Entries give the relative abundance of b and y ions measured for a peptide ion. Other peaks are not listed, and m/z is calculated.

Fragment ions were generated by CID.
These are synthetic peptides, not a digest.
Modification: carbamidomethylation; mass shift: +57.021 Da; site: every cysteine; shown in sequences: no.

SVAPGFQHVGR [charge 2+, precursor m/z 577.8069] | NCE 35
175.119 1 y1
187.108 2 b2
232.140 2 y2
258.145 3 b3
331.209 2 y3
355.198 1 b4
372.201 2 y6^2
400.712 2 y7^2
412.219 1 b5
412.706 2 b8^2
449.238 100 y8^2
462.240 4 b9^2
468.268 3 y4
484.757 49 y9^2
534.291 2 y10^2
559.287 16 b6
596.326 3 y5
687.346 1 b7
743.395 2 y6
800.416 3 y7
824.405 3 b8
897.469 18 y8
923.473 3 b9
968.506 5 y9
980.495 1 b10
1067.574 1 y10

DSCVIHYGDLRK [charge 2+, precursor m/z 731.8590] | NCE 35
303.214 2 y2
356.658 1 b6^2
363.097 14 b3
376.208 1 y6^2
416.298 92 y3
438.189 1 b7^2
444.738 5 y7^2
462.165 19 b4
501.280 6 y8^2
524.214 1 b9^2
531.325 4 y4
550.814 5 y9^2
575.249 9 b5
588.346 28 y5
630.830 12 y10^2
658.806 34 b11^2
674.346 99 y11^2
712.308 31 b6
751.410 41 y6
875.372 28 b7
888.469 74 y7
932.393 11 b8
1001.553 36 y8
1047.420 100 b9
1100.621 6 y9
1160.504 3 b10
1260.652 1 y10
1316.605 1 b11
1347.684 1 y11

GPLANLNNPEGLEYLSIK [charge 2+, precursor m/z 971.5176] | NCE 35
339.203 2 b4
347.229 9 y3
453.246 2 b5
460.313 7 y4
526.287 1 y9^2
566.330 4 b6
623.376 16 y5
680.373 3 b7
745.398 1 y13^2
752.419 20 y6
794.416 11 b8
802.420 2 y14^2
837.938 9 y15^2
865.503 5 y7
891.468 1 b9
894.481 1 y16^2
922.524 18 y8
943.007 1 y17^2
1020.511 4 b10
1051.567 5 y9
1077.532 1 b11
1148.620 100 y10
1190.616 6 b12
1262.663 30 y11
1319.659 7 b13
1376.706 36 y12
1482.722 3 b14
1489.790 12 y13
1595.806 6 b15
1603.833 10 y14
1674.870 2 y15
1682.838 2 b16
1787.954 1 y16
1795.922 2 b17

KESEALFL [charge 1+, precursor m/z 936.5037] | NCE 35
279.170 1 y2
345.177 1 b3
392.254 1 y3
463.292 1 y4
474.219 5 b4
545.257 7 b5
592.334 1 y5
658.341 52 b6
679.366 2 y6
805.409 100 b7
808.409 2 y7

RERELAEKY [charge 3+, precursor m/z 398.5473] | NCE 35
182.081 22 y1
220.113 1 y3^2
221.630 1 b3^2
286.151 5 b2
310.176 3 y2
312.174 1 y5^2
342.693 2 b5^2
376.695 2 y6^2
378.212 23 b6^2
439.219 1 y3
442.252 1 b3
442.733 30 b7^2
454.745 2 y7^2
506.780 100 b8^2
510.256 2 y4
519.267 1 y8^2
571.295 1 b4
623.340 1 y5
684.379 1 b5
752.383 1 y6
755.416 1 b6
908.484 1 y7

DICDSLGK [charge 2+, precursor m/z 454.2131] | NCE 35
147.113 1 y1
204.134 3 y2
229.118 21 b2
317.218 1 y3
340.158 8 y6^2
389.149 6 b3
396.700 2 y7^2
404.250 8 y4
504.176 1 b4
519.277 12 y5
591.208 1 b5
679.308 100 y6
704.292 3 b6
761.313 1 b7